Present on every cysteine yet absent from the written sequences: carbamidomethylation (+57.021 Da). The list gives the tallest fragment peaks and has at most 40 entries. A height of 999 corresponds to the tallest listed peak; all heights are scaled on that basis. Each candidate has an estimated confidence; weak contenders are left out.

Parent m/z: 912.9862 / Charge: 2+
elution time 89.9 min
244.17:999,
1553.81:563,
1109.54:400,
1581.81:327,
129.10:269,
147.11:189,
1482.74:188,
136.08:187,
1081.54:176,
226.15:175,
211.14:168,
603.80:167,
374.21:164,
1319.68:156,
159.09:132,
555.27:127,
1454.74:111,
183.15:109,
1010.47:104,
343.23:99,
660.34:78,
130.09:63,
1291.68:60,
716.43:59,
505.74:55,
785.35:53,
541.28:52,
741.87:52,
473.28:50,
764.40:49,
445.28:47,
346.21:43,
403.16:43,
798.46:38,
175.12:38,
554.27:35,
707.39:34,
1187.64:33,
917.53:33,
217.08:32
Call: SEWPREPQVPLYVPK
Conf.: near certain, 99%
Next best: none
Mods: none
Molecular formula: C86H129N21O23
Calculated mass: 1823.9570 Da
Precursor error: +0.5 ppm
Matched intensity: 93%
Backbone bonds with an ion: 10 of 14
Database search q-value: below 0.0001
Neutral mass: 1823.958 Da
Order not fixed by the main ion series: S1-E2, P4-E6, P7-Q8
Annotated peaks: 129.10 y1-H2O, 130.09 y1-NH3, 136.08 Y immonium, 147.11 y1, 159.09 W immonium, 183.15 int PL-CO, 211.14 int PL, 217.08 b2, 226.15 y2-H2O, 244.17 y2, 343.23 y3, 374.21 int PLY, 403.16 b3, 473.28 int VPLY, 505.74 b8(2+), 555.27 b9(2+), 603.80 b10(2+), 660.34 b11(2+), 716.43 y6, 741.87 b12(2+), 785.35 b6, 1010.47 b8, 1081.54 a9, 1109.54 b9, 1291.68 a11, 1319.68 b11, 1454.74 a12, 1482.74 b12, 1553.81 a13, 1581.81 b13

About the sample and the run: The analysed material came from Mus musculus. Sample conditions: genotype: wild type. Proteins were digested with trypsin. Dissociation method: HCD.